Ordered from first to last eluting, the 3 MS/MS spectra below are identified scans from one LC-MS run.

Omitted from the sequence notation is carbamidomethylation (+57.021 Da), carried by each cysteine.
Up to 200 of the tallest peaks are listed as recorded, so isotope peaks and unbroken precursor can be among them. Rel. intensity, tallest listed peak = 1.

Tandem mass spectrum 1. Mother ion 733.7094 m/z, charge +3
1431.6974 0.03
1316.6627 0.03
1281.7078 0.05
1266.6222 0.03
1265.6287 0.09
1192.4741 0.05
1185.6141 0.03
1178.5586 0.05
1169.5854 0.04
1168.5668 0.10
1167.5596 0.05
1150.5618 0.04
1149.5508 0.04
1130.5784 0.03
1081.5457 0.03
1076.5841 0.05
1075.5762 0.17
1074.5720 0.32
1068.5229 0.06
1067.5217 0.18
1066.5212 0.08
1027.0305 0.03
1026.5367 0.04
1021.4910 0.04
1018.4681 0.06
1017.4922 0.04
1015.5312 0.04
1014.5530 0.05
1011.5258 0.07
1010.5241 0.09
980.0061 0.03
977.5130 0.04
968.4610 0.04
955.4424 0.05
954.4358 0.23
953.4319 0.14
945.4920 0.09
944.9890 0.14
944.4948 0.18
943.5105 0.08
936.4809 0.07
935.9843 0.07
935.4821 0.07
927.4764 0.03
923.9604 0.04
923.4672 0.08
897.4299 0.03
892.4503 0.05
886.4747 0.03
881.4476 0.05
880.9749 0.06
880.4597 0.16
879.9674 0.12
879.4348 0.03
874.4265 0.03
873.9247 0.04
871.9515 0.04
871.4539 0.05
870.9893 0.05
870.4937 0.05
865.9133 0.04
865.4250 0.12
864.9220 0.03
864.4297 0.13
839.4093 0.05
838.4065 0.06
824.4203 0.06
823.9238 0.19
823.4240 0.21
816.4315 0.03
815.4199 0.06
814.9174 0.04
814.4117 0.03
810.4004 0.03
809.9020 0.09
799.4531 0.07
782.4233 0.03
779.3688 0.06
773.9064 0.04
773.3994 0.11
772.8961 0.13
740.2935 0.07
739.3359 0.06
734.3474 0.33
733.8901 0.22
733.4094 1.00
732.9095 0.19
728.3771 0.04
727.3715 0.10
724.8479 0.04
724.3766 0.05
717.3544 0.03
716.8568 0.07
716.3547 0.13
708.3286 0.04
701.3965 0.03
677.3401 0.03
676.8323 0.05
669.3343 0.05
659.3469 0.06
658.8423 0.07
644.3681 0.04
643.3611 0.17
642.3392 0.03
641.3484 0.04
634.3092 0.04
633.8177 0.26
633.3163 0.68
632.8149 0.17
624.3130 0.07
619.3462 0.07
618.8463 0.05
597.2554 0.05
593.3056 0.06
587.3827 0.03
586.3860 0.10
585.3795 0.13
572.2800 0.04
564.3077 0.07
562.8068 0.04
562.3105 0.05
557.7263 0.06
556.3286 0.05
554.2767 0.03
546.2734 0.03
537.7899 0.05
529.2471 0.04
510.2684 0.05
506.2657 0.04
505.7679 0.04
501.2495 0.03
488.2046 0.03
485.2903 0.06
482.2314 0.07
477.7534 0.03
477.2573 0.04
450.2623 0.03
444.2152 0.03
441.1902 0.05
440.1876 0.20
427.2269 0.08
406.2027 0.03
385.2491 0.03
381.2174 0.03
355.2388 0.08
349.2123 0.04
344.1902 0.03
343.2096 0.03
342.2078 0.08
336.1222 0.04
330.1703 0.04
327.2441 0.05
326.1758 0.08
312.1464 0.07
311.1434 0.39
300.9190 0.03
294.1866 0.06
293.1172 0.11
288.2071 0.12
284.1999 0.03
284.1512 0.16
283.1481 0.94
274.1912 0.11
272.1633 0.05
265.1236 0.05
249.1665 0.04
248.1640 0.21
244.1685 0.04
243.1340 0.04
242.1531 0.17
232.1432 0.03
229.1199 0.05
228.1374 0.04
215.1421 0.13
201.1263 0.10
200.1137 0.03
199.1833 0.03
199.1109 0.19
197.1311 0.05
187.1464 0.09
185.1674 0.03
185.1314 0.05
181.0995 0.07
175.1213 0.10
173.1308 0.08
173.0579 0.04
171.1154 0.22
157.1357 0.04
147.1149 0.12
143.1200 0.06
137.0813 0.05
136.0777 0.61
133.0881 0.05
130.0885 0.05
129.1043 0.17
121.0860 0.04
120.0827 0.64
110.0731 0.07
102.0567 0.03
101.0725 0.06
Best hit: FYELTLDNQPIHYNTTTK as its M+1 isotope (confidence 0.99)
Ion assignments: 101.07 (Q immonium), 102.06 (E immonium), 110.07 (H immonium), 120.08 (F immonium), 121.09 (F immonium+i), 129.10 (y1-H2O), 130.09 (y1-NH3), 136.08 (Y immonium), 137.08 (Y immonium+i), 147.11 (y1), 187.15 (int(LT-CO)), 197.13 (int(LT-H2O)), 201.13 (int(LD-CO)), 215.14 (int(LT)), 229.12 (int(LD)), 248.16 (y2), 249.17 (y2+i), 265.12 (int(YE-CO)), 283.15 (a2), 284.15 (a2+i), 293.12 (int(YE)), 311.14 (b2), 312.15 (b2+i), 330.17 (int(TLD)), 349.21 (y3), 406.20 (int(YEL)), 440.19 (b3), 441.19 (b3+i), 444.22 (int(TLDN)), 450.26 (y4), 537.79 (y9²⁺), 564.31 (y5), 593.31 (y10-NH3²⁺), 658.84 (y11²⁺), 659.35 (y11²⁺+i), 716.35 (y12²⁺), 716.86 (y12²⁺+i), 717.35 (y12²⁺+2i), 727.37 (y6), 728.38 (y6+i), 772.90 (y13²⁺), 773.40 (y13²⁺+i), 773.91 (y13²⁺+2i), 814.41 (y14-H2O²⁺), 814.92 (y14-NH3²⁺), 815.42 (y14-NH3²⁺+i), 823.42 (y14²⁺), 823.92 (y14²⁺+i), 824.42 (y14²⁺+2i), 864.43 (y7), 871.45 (y15-NH3²⁺), 871.95 (y15-NH3²⁺+i), 879.97 (y15²⁺), 935.48 (y16-H2O²⁺), 935.98 (y16-H2O²⁺+i), 936.48 (y16-H2O²⁺+2i), 944.49 (y16²⁺), 944.99 (y16²⁺+i), 945.49 (y16²⁺+2i), 977.51 (y8), 1017.49 (b17-H2O²⁺), 1074.57 (y9), 1075.58 (y9+i), 1076.58 (y9+2i), 1185.61 (y10-NH3), 1431.70 (y12)

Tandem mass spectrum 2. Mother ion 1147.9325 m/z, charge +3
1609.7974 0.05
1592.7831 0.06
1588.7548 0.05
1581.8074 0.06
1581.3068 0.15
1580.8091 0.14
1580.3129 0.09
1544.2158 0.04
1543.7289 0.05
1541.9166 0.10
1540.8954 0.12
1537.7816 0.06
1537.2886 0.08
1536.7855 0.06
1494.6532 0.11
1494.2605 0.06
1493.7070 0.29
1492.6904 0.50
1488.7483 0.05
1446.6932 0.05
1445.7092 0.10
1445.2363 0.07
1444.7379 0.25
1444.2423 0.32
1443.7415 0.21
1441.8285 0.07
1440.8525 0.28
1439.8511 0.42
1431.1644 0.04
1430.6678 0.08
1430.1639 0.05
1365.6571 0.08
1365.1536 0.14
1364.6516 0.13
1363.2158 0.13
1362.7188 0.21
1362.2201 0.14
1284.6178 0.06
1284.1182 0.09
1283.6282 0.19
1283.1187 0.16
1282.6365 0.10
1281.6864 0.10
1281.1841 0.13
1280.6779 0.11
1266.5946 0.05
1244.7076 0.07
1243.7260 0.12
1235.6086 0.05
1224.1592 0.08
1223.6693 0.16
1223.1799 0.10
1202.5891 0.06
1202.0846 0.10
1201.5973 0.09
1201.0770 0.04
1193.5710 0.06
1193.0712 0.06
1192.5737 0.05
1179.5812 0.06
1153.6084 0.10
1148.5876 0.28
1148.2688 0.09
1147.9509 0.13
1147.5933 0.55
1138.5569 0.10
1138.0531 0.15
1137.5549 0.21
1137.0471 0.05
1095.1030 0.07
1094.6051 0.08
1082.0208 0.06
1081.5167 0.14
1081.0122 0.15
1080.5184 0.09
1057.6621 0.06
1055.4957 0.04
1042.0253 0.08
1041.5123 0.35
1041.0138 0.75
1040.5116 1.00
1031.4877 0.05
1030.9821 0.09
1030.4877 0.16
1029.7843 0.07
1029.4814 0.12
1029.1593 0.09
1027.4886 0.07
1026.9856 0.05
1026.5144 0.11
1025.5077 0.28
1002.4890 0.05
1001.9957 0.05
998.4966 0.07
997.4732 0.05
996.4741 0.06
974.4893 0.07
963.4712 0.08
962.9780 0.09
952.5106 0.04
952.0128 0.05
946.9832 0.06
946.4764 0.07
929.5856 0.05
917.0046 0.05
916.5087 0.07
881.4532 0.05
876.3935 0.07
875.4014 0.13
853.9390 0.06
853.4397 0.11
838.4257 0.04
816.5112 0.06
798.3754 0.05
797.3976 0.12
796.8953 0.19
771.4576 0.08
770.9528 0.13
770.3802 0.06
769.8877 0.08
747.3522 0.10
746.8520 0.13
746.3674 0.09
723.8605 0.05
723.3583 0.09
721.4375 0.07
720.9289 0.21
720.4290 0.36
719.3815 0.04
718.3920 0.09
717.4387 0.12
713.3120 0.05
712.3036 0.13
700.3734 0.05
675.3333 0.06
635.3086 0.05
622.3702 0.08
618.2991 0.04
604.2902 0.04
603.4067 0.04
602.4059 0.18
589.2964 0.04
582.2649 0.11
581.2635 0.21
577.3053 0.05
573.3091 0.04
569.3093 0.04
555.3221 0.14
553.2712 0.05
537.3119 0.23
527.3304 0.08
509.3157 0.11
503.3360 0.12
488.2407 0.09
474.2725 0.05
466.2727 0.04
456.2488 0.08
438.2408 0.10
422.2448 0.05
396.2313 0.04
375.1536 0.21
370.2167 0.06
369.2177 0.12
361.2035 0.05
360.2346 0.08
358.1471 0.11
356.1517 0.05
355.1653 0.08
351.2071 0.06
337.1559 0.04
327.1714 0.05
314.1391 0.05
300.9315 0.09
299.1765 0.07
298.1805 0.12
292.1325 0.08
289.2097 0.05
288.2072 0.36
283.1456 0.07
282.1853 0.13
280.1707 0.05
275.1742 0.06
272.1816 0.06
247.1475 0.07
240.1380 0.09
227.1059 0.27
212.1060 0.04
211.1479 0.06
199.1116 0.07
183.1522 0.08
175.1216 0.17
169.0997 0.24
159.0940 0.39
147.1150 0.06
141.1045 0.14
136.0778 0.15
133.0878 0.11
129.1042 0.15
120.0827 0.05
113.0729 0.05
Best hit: APISSVYYDGSLGEVAYQTPVGEQLVDVSLKR as its M+1 isotope (confidence 0.90)
Ion assignments: 136.08 (Y immonium), 141.10 (a2), 169.10 (b2), 175.12 (y1), 280.17 (int(PIS-H2O)), 282.19 (b3), 298.18 (int(PIS)), 327.17 (int(QTP)), 351.21 (b4-H2O), 369.22 (b4), 438.24 (b5-H2O), 456.25 (b5), 503.34 (y4), 537.31 (b6-H2O), 555.32 (b6), 602.41 (y5), 603.41 (y5+i), 622.37 (y11²⁺), 700.37 (b7-H2O), 717.44 (y6), 718.39 (b7), 720.43 (y13²⁺), 720.93 (y13²⁺+i), 770.95 (y14²⁺), 771.46 (y14²⁺+i), 816.51 (y7), 881.45 (b8), 916.51 (y16²⁺), 917.00 (y16²⁺+i), 929.59 (y8), 952.01 (y17²⁺), 952.51 (y17²⁺+i), 996.47 (b9), 997.47 (b9+i), 1057.66 (y9), 1094.61 (y20²⁺), 1095.10 (y20²⁺+i), 1223.18 (y23²⁺), 1235.61 (b12-H2O), 1243.73 (y11), 1280.68 (y24²⁺), 1281.18 (y24²⁺+i), 1281.69 (y24²⁺+2i), 1362.22 (y25²⁺), 1362.72 (y25²⁺+i), 1363.22 (y25²⁺+2i), 1439.85 (y13), 1440.85 (y13+i), 1443.74 (y26²⁺), 1444.24 (y26²⁺+i), 1444.74 (y26²⁺+2i), 1445.24 (y26²⁺+3i), 1536.79 (y28²⁺), 1537.29 (y28²⁺+i), 1537.78 (y28²⁺+2i), 1540.90 (y14), 1580.31 (y29²⁺), 1580.81 (y29²⁺+i), 1581.31 (y29²⁺+2i), 1581.81 (a16), 1609.80 (b16)

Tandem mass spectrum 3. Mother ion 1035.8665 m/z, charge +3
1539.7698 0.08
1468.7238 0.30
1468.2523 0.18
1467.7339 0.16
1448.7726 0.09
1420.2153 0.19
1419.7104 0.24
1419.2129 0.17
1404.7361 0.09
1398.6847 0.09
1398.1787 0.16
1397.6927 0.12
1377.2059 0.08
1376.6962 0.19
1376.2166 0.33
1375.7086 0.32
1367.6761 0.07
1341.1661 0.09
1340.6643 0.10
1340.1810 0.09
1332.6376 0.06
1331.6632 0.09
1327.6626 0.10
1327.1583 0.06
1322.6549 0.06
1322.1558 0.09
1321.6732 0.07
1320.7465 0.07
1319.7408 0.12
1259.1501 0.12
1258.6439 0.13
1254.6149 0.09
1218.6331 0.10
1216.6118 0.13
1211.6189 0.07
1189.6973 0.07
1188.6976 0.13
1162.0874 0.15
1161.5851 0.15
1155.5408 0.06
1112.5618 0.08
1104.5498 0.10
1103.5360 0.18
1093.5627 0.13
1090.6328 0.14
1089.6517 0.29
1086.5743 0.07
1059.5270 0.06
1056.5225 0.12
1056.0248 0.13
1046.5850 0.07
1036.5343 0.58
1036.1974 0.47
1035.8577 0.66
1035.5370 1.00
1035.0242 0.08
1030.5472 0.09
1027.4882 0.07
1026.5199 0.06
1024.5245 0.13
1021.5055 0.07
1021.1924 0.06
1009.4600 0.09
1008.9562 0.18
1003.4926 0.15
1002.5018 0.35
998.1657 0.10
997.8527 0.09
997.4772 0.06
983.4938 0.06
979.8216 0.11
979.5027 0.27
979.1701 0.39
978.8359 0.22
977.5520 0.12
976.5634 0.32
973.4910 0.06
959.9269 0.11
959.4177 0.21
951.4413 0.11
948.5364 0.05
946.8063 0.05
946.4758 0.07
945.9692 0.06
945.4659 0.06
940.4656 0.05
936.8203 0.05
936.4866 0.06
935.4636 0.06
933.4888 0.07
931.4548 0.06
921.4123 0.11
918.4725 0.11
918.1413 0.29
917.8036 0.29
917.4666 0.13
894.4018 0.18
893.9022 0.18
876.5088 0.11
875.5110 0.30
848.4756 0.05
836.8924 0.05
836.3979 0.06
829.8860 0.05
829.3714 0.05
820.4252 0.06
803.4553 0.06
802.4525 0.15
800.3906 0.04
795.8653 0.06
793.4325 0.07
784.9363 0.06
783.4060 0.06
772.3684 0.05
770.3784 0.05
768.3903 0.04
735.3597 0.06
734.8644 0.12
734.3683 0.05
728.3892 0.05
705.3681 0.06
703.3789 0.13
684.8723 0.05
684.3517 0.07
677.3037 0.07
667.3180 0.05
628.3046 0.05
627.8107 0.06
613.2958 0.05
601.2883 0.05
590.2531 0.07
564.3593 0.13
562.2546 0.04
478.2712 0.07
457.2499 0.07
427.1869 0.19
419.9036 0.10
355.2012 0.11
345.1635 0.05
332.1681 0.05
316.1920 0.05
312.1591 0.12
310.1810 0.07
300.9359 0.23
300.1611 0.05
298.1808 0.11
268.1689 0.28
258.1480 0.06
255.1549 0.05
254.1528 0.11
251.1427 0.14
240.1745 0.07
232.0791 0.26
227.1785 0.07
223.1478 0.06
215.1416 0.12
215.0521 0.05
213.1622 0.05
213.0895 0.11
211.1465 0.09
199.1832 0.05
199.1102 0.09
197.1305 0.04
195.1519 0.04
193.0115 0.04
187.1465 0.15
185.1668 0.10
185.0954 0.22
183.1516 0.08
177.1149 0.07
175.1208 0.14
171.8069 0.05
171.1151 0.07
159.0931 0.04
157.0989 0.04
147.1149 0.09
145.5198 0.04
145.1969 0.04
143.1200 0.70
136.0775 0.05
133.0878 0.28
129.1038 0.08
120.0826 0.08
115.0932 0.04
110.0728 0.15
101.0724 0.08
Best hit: DPVDYSMLHYGLEHEMVITPVDYLLR (confidence 0.90)
Ion assignments: 110.07 (H immonium), 136.08 (Y immonium), 175.12 (y1), 185.10 (a2), 213.09 (b2), 298.18 (int(TPV)), 300.16 (int(GLE)), 312.16 (b3), 332.17 (int(SML)), 427.19 (b4), 562.25 (a5), 564.36 (y4), 590.25 (b5), 793.43 (y13²⁺), 829.37 (b14²⁺), 875.51 (y7), 876.51 (y7+i), 893.90 (b15²⁺), 894.40 (b15²⁺+i), 921.41 (b8), 959.42 (b16²⁺), 959.93 (b16²⁺+i), 976.56 (y8), 1008.96 (b17²⁺), 1009.46 (b17²⁺+i), 1024.52 (y17²⁺), 1035.86 (p³⁺), 1036.20 (p³⁺+i), 1036.53 (p³⁺+2i), 1089.65 (y9), 1155.54 (b20-H2O²⁺), 1188.70 (y10), 1189.70 (y10+i), 1258.64 (y21²⁺), 1259.15 (y21²⁺+i), 1319.74 (y11), 1320.75 (y11+i), 1331.66 (y22-NH3²⁺), 1340.18 (y22²⁺), 1397.69 (y23²⁺), 1448.77 (y12)

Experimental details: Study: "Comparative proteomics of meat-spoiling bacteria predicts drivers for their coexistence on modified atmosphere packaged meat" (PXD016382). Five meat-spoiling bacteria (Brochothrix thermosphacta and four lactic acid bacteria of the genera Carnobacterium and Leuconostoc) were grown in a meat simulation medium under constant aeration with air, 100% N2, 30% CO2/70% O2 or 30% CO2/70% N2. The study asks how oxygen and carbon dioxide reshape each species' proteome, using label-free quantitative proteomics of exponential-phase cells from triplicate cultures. Experimental condition: material: bacterial cells; medium: meat simulation medium; time: exponential growth phase. Proteins were cut into peptides with trypsin. Spectra were acquired by HCD fragmentation; the instrument was Q Exactive HF-X.